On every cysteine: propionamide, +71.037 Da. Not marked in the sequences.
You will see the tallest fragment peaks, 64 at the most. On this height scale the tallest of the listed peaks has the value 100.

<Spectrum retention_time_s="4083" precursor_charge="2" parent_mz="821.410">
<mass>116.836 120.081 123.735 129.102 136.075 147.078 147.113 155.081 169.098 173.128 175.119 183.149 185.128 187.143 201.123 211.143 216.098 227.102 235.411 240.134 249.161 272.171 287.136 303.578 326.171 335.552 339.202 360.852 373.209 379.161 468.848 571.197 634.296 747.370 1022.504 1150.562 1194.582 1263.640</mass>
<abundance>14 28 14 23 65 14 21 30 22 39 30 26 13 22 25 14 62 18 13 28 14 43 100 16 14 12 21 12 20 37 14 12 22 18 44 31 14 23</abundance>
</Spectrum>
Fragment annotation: {"Imm-Y": 136.075, "b2": 216.098, "y9": 1022.504, "b3": 379.161, "y10": 1150.562, "y1": 175.119, "Imm-F": 120.081, "y11": 1263.640, "y6": 634.296, "y7": 747.370, "b10": 1194.582}
Candidate sequences: {"SQYLQFQLADMAAR": 0.99}
Elemental formula: C72H112N20O22S
Calculated monoisotopic mass: 1640.7981 Da
Matched intensity: 38%
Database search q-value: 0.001
Protein: Isobutyryl-CoA dehydrogenase, mitochondrial (ACAD8, Q0NXR6)
Taxon: Bos taurus
Neutral mass: 1640.805 Da
Termini: one end was not made by the enzyme

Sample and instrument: The sample material stems from Bos taurus. The sample: strain: German Holstein; material: kidney cortex and medulla; medium: total mixed ration, 15% crude protein. Cleaved with trypsin. Recorded on Q Exactive HF.